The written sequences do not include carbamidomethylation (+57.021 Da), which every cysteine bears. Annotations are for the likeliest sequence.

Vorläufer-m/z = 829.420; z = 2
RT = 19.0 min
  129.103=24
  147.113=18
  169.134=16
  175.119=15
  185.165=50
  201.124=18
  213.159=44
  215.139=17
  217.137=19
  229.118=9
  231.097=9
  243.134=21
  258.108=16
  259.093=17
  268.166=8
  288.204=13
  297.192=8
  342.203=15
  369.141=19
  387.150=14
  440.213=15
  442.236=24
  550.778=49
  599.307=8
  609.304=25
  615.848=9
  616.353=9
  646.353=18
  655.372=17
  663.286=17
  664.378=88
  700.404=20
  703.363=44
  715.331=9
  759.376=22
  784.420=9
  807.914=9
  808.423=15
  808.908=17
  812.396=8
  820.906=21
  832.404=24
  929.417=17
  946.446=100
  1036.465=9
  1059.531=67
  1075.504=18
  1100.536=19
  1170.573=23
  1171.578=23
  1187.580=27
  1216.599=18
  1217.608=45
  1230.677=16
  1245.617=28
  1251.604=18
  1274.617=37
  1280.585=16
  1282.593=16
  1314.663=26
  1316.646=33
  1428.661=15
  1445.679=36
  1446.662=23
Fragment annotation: {"y1-18": 129.103, "y1": 147.113, "a2": 185.165, "b2": 213.159, "b3": 342.203, "EEQ-18 internal": 369.141, "EEQ internal": 387.150, "b5": 599.307, "y6": 703.363, "b7-18": 808.423, "p-17^2": 820.906, "y7": 832.404, "y8-17": 929.417, "y8": 946.446, "y9": 1059.531, "y10-17": 1170.573, "y10-17 iso1": 1171.578, "y10": 1187.580, "y11": 1316.646, "y12-17": 1428.661, "y12": 1445.679}
Sequence: VLEEQINEGEQ(deam)QLK
Chance of being right: 0.55
Could also be: VLEEQINEGEQQ(deam)LK (0.45)
Too few site-determining ions to place the modification firmly.
Organism: Homo sapiens
Measured neutral mass: 1656.825 Da

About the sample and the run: Species of origin: Homo sapiens. Sample conditions: run type: fraction series; strain: HEK293; material: cells; fraction: 05. The sample was digested using trypsin. Fragmentation was carried out by HCD.